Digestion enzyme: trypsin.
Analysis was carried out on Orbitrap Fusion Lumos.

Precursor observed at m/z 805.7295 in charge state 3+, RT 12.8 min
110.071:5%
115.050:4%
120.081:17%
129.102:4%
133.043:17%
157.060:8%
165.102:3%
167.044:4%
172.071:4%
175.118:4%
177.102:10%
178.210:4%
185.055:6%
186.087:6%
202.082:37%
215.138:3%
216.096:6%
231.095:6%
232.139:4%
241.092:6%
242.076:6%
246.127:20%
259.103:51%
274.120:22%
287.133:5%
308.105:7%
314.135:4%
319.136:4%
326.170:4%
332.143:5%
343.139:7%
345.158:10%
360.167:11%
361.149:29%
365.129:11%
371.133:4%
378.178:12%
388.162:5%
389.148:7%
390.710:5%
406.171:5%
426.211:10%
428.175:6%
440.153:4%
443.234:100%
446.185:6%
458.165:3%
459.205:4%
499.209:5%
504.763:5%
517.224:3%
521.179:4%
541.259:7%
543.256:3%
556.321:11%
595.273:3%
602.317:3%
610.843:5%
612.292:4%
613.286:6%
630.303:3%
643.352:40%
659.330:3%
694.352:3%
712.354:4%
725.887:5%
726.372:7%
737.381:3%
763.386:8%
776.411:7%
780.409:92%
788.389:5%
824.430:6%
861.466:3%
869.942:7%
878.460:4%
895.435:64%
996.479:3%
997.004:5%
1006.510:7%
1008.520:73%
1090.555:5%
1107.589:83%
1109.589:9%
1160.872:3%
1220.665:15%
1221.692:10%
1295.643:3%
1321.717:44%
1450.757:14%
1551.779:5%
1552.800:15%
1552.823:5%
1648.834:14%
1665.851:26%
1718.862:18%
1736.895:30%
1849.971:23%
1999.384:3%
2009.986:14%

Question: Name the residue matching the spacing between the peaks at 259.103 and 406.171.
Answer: The spacing of 147.068 matches phenylalanine (F), whose residue mass is 147.068.

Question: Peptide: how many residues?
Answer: The peptide has 22 residues.

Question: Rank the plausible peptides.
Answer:
1. SNGFC(cam)LANTETIVIDHSIPNGR (99%)

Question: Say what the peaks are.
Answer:
m/z 110.071: imm H
m/z 120.081: imm F
m/z 133.043: imm C(cam)
m/z 172.071: internal-NG
m/z 175.118: y1+
m/z 185.055: b2-NH3+
m/z 186.087: internal-AN
m/z 202.082: b2+
m/z 215.138: internal-TI
m/z 216.096: internal-NT
m/z 231.095: internal-TE
m/z 232.139: y2+
m/z 241.092: b3-H2O+
m/z 242.076: b3-NH3+
m/z 246.127: internal-C(cam)L-CO
m/z 259.103: b3+
m/z 274.120: internal-C(cam)L
m/z 287.133: internal-ANT
m/z 308.105: internal-FC(cam)
m/z 314.135: internal-TET-H2O
m/z 319.136: internal-NGF
m/z 332.143: internal-TET
m/z 345.158: internal-C(cam)LA
m/z 365.129: internal-GFC(cam)
m/z 378.178: a4+
m/z 388.162: b4-H2O+
m/z 389.148: b4-NH3+
m/z 390.710: y7++
m/z 406.171: b4+
m/z 426.211: y4-NH3+
m/z 443.234: y4+
m/z 446.185: internal-NTET
m/z 504.763: y9++
m/z 556.321: y5+
m/z 610.843: y11++
m/z 643.352: y6+
m/z 725.887: y13++
m/z 763.386: y7-NH3+
m/z 776.411: y14++
m/z 780.409: y7+
m/z 824.430: y15-H2O++
m/z 895.435: y8+
m/z 997.004: y18-NH3++
m/z 1008.520: y9+
m/z 1090.555: y10-NH3+
m/z 1107.589: y10+
m/z 1220.665: y11+
m/z 1321.717: y12+
m/z 1450.757: y13+
m/z 1648.834: y15-NH3+
m/z 1665.851: y15+
m/z 1718.862: y16-H2O+
m/z 1736.895: y16+
m/z 1849.971: y17+
m/z 2009.986: y18+

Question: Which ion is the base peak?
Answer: The identity of the m/z 443.234 peak is y4+: the last 4 residues (PNGR), charge 1+.

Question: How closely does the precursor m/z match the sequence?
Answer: From the calculated m/z, 805.7289, an error of +0.8 ppm follows.

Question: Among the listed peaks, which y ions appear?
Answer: y1, y2, y4, y5, y6, y7, y8, y9, y10, y11, y12, y13, y14, y15, y16, y17 and y18.